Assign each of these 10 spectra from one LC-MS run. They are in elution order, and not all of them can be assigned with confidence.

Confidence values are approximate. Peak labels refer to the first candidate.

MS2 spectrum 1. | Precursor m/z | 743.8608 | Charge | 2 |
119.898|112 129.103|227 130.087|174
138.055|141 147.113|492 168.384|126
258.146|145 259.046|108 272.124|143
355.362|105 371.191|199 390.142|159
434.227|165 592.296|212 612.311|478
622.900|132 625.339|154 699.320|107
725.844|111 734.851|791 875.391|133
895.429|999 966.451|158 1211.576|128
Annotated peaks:
* 147.11 = y1 +K
* 434.23 = y4 +GTE
* 592.30 = y6 +AS
* 612.31 = b6
* 895.43 = b9 +PAD
* 1211.58 = b13
* 129.10 = y1-H2O
* 130.09 = y1-NH3
* 258.15 = y2-H2O
* 734.85 = p-H2O++
Proposed peptide: [Acetyl]-GGARVEPADASGTEK
Chance of being right: 30%
Observed mass: 1485.707 Da

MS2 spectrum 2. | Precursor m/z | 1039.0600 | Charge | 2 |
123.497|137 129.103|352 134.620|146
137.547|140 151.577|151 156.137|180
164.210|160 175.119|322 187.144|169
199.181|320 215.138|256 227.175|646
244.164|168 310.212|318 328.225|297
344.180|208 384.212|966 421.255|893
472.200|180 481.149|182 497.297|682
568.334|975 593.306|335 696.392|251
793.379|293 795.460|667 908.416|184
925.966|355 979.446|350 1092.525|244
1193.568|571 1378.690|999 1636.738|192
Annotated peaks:
* 175.12 = y1 +R
* 421.26 = y3 +VF
* 593.31 = y5 +GD
* 793.38 = y7 +AE
* 908.42 = y8 +D
* 979.45 = y9 +A
* 1092.53 = y10 +L
* 1193.57 = y11 +T
* 1378.69 = y13 +GK
* 227.18 = b2 +LI
* 328.23 = b3 +T
* 310.21 = b3-H2O
* 199.18 = a2
* 187.14 = int. IT-CO
* 215.14 = int. IT
* 344.18 = int. TLE
Proposed peptide: LITLEQGKTLADAEGDVFR selected as M+1
Chance of being right: 90%
Close rivals: LITLEQ[Deamidated]GKTLADAEGDVFR - 10%
The 1 Da shift has two readings: isotope or deamidation.
Modifications: none; Chemical formula: C91H150N24O31; Calculated mass: 2075.0899 Da; Observed mass: 2076.105 Da (M+1 peak)

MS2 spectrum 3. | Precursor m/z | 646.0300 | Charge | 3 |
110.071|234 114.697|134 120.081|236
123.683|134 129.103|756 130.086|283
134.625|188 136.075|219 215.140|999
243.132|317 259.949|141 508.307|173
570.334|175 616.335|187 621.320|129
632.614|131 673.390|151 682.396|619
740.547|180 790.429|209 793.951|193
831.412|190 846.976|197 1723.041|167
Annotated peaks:
* 682.40 = y12++
* 790.43 = y14++ +TD
* 846.98 = y15++ +L
* 243.13 = b2 +EL
* 616.34 = b11++
* 793.95 = b14++ +LLE
* 129.10 = y1-H2O
* 130.09 = y1-NH3
* 673.39 = y12-H2O++
* 215.14 = a2
* 110.07 = imm. H
Proposed peptide: ELLTDHRVPGLLLEAMK selected as M+1
Chance of being right: 90%
Modifications: none; Chemical formula: C86H147N23O25S; Calculated mass: 1934.0659 Da; Observed mass: 1935.068 Da (M+1 peak)

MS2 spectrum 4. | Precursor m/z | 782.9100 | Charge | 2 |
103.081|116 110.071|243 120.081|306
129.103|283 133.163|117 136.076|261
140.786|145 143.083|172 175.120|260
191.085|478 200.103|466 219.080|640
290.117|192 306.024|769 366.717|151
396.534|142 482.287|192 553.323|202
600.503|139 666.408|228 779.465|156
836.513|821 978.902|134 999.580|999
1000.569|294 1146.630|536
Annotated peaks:
* 175.12 = y1 +R
* 482.29 = y4 +HVA
* 553.32 = y5 +A
* 666.41 = y6 +L
* 836.51 = y8 +GL
* 999.58 = y9 +Y
* 1146.63 = y10 +F
* 219.08 = b2 +SM
* 290.12 = b3 +A
* 191.09 = a2
* 200.10 = int. AQ
* 110.07 = imm. H
* 120.08 = imm. F
* 136.08 = imm. Y
Proposed peptide: SMAQFYGLLAHVAR selected as M+1
Chance of being right: 99%
Modifications: none; Chemical formula: C71H110N20O18S; Calculated mass: 1562.8028 Da; Observed mass: 1563.805 Da (M+1 peak)

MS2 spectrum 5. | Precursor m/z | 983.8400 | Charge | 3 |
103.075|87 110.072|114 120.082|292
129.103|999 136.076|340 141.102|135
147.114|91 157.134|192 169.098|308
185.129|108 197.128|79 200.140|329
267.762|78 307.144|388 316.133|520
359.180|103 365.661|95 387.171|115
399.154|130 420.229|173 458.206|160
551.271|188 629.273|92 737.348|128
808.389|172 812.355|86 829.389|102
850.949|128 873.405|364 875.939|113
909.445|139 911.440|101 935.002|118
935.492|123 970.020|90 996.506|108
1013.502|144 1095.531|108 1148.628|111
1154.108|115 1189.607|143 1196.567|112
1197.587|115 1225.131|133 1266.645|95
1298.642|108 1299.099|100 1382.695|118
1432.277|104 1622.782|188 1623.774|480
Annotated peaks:
* 147.11 = y1 +K
* 307.14 = y2 +C[Carbamidomethyl]
* 420.23 = y3 +L
* 551.27 = y4 +M
* 737.35 = y5 +W
* 808.39 = y6 +A
* 909.45 = y7 +T
* 1095.53 = y9 +SV
* 1196.57 = y10 +T
* 1622.78 = y14
* 875.94 = y15++ +K
* 1154.11 = y21++
* 1189.61 = y22++ +A
* 1225.13 = y23++ +A
* 1298.64 = y24++ +M[Oxidation]
* 1382.70 = y26++ +PA
* 185.13 = b2 +IA
* 129.10 = y1-H2O
* 1266.65 = y24-CH4SO++
* 157.13 = a2
* 316.13 = int. PAM[Oxidation]
* 387.17 = int. APAM[Oxidation]
* 458.21 = int. PAM[Oxidation]AA
* 1623.77 = y14 13C
Proposed peptide: IAPAM[Oxidation]AAGN[Deamidated]TVIAKPSELTSVTAWMLC[Carbamidomethyl]K selected as M+1
Chance of being right: 90%
Modifications: oxidation on M5, deamidation on N9 and carbamidomethylation on C27; Chemical formula: C129H214N32O40S3; Calculated mass: 2947.4857 Da; Observed mass: 2948.498 Da (M+1 peak)

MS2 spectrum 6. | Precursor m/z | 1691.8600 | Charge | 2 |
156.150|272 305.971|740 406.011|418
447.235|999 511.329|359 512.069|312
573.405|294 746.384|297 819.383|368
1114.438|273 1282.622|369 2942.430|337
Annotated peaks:
* 447.24 = y3 +WNK
* 1282.62 = y10
* 2942.43 = y29
Proposed peptide: VILNAATLTGAM[Oxidation]DVALGSGATGVFTNSSWLWNK selected as M+1
Chance of being right: 55%
Observed mass: 3381.705 Da (M+1 peak)

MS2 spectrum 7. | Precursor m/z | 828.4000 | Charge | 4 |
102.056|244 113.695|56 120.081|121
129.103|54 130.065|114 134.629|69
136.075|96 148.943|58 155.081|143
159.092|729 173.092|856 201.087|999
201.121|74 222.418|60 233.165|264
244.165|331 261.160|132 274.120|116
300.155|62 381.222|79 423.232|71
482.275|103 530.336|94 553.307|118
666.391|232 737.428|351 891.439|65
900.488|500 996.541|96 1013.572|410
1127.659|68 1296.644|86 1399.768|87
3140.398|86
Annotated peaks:
* 244.17 = y2 +PK
* 381.22 = y3 +H
* 482.28 = y4 +T
* 553.31 = y5 +A
* 666.39 = y6 +L
* 737.43 = y7 +A
* 900.49 = y8 +Y
* 1013.57 = y9 +L
* 1399.77 = y12 +SWI
* 201.09 = b2 +AE
* 300.16 = b3 +V
* 129.10 = y1-H2O
* 996.54 = y9-NH3
* 173.09 = a2
* 201.12 = int. IS
* 274.12 = int. SW
* 423.23 = int. LATH
* 102.06 = imm. E
* 120.08 = imm. F
* 136.08 = imm. Y
* 159.09 = imm. W
Proposed peptide: AEVDTFMFEGHDTTASGISWILYALATHPK selected as M+2
Chance of being right: 90%
Modifications: none; Chemical formula: C151H222N36O46S; Calculated mass: 3307.5860 Da; Observed mass: 3309.571 Da (M+2 peak)

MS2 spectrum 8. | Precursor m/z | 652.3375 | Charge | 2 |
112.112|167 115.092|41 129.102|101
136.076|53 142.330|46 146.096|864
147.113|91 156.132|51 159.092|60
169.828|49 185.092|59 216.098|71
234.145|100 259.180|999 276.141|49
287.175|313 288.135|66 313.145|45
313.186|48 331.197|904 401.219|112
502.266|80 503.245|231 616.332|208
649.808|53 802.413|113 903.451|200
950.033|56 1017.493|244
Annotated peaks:
* 147.11 = y1 +K
* 234.15 = y2 +S
* 331.20 = y3 +P
* 503.25 = y5 +GD
* 616.33 = y6 +L
* 802.41 = y7 +W
* 903.45 = y8 +T
* 1017.49 = y9 +N
* 287.18 = b2 +[Delta:H(2)C(2)]-IF
* 401.22 = b3 +N
* 502.27 = b4 +T
* 129.10 = y1-H2O
* 313.19 = y3-H2O
* 112.11 = a1
* 259.18 = a2
* 185.09 = int. PS
* 216.10 = int. NT
* 288.14 = int. TW
* 159.09 = imm. W
Proposed peptide: [Delta:H(2)C(2)]-IFNTWLGDPSK
Chance of being right: 85%
Modifications: an acetaldehyde adduct on the N-terminus; Calculated mass: 1302.6608 Da; Precursor mass error: -0.3 ppm; Observed mass: 1302.660 Da

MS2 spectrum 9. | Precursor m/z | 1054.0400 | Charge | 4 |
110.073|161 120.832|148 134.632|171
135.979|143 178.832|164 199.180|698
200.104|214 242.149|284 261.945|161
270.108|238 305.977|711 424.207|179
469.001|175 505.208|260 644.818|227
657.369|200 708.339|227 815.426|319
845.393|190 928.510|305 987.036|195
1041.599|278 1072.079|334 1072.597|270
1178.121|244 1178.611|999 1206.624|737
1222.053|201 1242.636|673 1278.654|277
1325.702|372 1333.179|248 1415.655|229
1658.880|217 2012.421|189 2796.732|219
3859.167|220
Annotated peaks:
* 657.37 = y6
* 815.43 = y8 +AS
* 928.51 = y9 +L
* 1041.60 = y10 +L
* 1325.70 = y12 +HF
* 1658.88 = y15 +GYL
* 987.04 = y18++ +QVS
* 1072.08 = y20++ +GI
* 1178.12 = y22++ +PD
* 1206.62 = y23++ +G
* 1415.66 = b12
* 708.34 = b12++
* 1333.18 = y26-NH3++
* 199.18 = a2
* 200.10 = int. AAG
* 270.11 = int. GPD
* 110.07 = imm. H
Proposed peptide: LIDEKLEDMEAQLQAAGPDGIQVSGYLHFLLASGQLSPR selected as M+3
Chance of being right: 70%
Close rivals: LIDEKLEDMEAQLQ[Deamidated]AAGPDGIQVSGYLHFLLASGQLSPR selected as M+2 - 20%
The 1 Da shift has two readings: isotope or deamidation.
Observed mass: 4212.131 Da (M+3 peak)

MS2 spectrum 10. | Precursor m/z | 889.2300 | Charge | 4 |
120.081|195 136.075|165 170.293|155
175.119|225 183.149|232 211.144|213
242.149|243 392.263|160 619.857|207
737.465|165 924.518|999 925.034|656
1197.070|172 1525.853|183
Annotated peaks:
* 175.12 = y1 +R
* 737.47 = y6
* 619.86 = y10++
* 924.52 = y16++
* 242.15 = b3 +GAL
* 183.15 = int. PL-CO
* 211.14 = int. PL
* 120.08 = imm. F
Proposed peptide: GALMSAFSPEKLNEMVPLISQAC[Carbamidomethyl]DLLLAHLKR selected as M+1
Chance of being right: 55%
Observed mass: 3552.891 Da (M+1 peak)

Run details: Species of origin: Homo sapiens. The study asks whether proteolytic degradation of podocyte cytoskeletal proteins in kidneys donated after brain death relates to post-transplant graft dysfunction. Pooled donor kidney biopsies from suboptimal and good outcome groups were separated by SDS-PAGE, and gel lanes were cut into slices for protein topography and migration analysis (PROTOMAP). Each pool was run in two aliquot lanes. Experimental condition: run type: fraction series; material: kidney cortex biopsy, pooled; fraction: gel slice 13. The protein sample was treated with trypsin for digestion. What were the spectra measured on? Q Exactive HF.